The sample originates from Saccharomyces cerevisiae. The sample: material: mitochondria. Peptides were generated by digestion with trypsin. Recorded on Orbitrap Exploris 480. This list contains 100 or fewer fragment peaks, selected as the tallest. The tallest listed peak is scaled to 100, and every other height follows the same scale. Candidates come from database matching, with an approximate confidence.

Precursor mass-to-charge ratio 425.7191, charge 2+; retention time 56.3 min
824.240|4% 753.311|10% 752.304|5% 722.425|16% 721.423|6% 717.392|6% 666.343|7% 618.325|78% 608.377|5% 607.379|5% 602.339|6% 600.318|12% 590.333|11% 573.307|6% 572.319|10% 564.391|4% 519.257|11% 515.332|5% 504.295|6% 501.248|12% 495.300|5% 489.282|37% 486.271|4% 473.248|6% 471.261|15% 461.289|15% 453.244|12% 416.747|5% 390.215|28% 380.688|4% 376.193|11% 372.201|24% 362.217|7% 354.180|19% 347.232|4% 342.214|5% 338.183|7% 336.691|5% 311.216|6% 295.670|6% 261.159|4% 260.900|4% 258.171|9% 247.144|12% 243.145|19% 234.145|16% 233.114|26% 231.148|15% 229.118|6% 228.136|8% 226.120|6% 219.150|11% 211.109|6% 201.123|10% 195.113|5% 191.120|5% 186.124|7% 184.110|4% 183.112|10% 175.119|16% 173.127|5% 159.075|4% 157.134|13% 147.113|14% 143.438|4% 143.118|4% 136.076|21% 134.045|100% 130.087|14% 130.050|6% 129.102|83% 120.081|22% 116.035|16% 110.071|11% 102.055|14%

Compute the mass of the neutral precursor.
Mass (neutral) 849.424 Da, computed as (m/z − 1.00728) × 2.

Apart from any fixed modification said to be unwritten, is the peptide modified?
None to report.

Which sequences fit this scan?
GGKFVEVD
P(correct): 95%

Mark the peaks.
m/z 102.055: immonium E
m/z 116.035: y1-H2O+
m/z 120.081: immonium F
m/z 134.045: y1+
m/z 226.120: b3-NH3+
m/z 233.114: y2+
m/z 243.145: b3+
m/z 362.217: a4+
m/z 372.201: b4-H2O+
m/z 390.215: b4+
m/z 461.289: a5+
m/z 489.282: b5+
m/z 590.333: a6+
m/z 600.318: b6-H2O+
m/z 618.325: b6+
m/z 717.392: b7+

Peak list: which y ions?
y1 and y2.

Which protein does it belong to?
ATP synthase subunit J, mitochondrial (ATP18, P81450), residues 52 to 59.

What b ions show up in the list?
b3, b4, b5, b6 and b7.